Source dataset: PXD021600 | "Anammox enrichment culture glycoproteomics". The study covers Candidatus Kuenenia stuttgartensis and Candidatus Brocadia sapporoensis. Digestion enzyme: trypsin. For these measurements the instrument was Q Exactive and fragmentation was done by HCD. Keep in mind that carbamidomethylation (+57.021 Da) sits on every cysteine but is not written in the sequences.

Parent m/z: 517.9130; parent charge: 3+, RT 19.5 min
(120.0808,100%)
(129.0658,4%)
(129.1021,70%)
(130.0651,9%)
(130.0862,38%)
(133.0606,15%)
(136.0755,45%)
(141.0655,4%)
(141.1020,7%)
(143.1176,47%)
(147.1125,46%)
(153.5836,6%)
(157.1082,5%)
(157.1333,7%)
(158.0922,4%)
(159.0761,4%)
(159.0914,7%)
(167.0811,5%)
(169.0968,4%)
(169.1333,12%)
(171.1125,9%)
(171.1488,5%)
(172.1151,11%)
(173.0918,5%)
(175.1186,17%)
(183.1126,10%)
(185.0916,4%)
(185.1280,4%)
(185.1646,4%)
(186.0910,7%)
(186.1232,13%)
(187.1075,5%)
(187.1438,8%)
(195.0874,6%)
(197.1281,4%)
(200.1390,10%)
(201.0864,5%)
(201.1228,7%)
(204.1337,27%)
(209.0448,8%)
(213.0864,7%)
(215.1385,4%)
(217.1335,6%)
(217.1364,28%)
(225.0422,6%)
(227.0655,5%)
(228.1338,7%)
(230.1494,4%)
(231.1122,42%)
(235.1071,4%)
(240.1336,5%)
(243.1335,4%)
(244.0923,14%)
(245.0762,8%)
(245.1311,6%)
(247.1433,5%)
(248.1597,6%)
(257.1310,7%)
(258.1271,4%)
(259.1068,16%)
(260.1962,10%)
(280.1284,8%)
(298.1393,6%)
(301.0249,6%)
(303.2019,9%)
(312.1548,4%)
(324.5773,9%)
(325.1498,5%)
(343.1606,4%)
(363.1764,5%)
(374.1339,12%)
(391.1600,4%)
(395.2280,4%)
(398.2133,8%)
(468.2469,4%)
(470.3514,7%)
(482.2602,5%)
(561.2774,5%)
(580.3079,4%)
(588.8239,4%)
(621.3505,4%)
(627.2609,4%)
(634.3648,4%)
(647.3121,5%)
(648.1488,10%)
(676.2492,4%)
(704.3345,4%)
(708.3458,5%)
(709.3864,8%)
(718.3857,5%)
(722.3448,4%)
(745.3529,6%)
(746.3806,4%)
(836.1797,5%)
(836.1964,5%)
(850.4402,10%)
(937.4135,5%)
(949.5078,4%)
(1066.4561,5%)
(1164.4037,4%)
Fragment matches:
| m/z | ion |
|---|---|
| 147.1125 | y1 +K |
| 204.1337 | y2 +G |
| 398.2133 | y4 +GH |
| 561.2774 | y5 +Y |
| 708.3458 | y6 +F |
| 937.4135 | y8 +DN |
| 1066.4561 | y9 +E |
| 171.1125 | b2 +GL |
| 129.1021 | y1-H2O |
| 130.0862 | y1-NH3 |
| 186.1232 | y2-H2O |
| 187.1075 | y2-NH3 |
| 143.1176 | a2 |
| 120.0808 | imm(F) |
| 136.0755 | imm(Y) |
Best match: GLMLAEDNFYGHGK
Confidence in the match: near certain
Modifications: none; Chemical formula: C69H102N18O21S; Theoretical neutral mass: 1550.7188 Da; Error: -1.0 ppm; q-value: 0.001; Observed mass: 1550.717 Da; Order not fixed by the main ion series: G1-L2, M3-A5, D7-N8, G11-H12
Another precursor seems to contribute: LKEMDAGVNLSFTK (3+, m/z 518.27): y2 248.1597, y3 395.2280, y4 482.2602, y6 709.3864, b7 745.3529